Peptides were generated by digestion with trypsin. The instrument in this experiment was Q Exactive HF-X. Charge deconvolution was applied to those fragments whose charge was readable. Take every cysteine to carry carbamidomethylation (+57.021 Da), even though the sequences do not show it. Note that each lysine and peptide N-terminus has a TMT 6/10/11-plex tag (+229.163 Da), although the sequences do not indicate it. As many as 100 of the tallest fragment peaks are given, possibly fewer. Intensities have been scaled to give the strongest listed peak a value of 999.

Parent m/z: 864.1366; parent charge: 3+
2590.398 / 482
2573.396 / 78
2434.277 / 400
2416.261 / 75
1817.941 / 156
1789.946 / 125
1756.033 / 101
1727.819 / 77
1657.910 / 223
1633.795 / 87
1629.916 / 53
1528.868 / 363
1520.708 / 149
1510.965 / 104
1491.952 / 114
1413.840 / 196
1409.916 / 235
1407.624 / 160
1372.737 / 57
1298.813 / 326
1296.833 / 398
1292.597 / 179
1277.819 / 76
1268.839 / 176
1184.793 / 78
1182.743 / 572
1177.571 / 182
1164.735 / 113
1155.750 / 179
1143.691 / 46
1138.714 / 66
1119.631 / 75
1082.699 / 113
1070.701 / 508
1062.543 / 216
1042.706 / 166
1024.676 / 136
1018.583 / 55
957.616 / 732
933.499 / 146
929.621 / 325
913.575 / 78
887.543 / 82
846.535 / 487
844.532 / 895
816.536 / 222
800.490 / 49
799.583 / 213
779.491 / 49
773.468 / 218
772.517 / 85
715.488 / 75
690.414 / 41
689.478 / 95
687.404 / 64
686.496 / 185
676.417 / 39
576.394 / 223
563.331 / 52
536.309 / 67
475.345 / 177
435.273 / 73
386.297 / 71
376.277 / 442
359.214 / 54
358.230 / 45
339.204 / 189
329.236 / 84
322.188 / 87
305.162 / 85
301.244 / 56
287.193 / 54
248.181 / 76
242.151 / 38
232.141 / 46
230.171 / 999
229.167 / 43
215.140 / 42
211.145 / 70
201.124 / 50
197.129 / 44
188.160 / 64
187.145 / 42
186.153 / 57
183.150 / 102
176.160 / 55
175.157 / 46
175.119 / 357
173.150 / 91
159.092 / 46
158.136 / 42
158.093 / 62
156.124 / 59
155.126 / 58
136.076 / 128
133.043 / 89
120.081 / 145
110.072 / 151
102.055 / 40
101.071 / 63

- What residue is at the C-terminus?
  Arginine (R)

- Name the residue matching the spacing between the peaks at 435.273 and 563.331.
  The distance between the peaks is 128.058, which fits the residue mass of glutamine (Q), 128.059.

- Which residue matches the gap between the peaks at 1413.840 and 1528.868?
  Difference 115.028, in line with aspartate (D) (residue mass 115.027).

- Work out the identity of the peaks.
  immonium Q (101.071), immonium E (102.055), immonium F (120.081), immonium C(cam) (133.043), y1-NH3 (158.093), y1 (175.119), intact tag (230.171), b1 (287.193), y2-NH3 (305.162), y2 (322.188), PLQ internal (339.204), b2 (358.230), y3 (435.273), y4 (563.331), y5 (676.417), b3 (715.488), y6 (773.468), a4 (816.536), b4 (844.532), a5 (929.621), y7 (933.499), b5 (957.616), a6 (1042.706), y8 (1062.543), b6 (1070.701), y9 (1177.571), y10 (1292.597), b8 (1298.813), y11 (1407.624), b9 (1413.840), y12 (1520.708), b10 (1528.868), a11 (1629.916), y13 (1633.795), b11 (1657.910), a12 (1789.946), b12 (1817.941), p (2590.398)

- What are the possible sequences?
  GAKEIILDDDECPLQIFR [0.99]

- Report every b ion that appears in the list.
  b1, b2, b3, b4, b5, b6, b8, b9, b10, b11 and b12.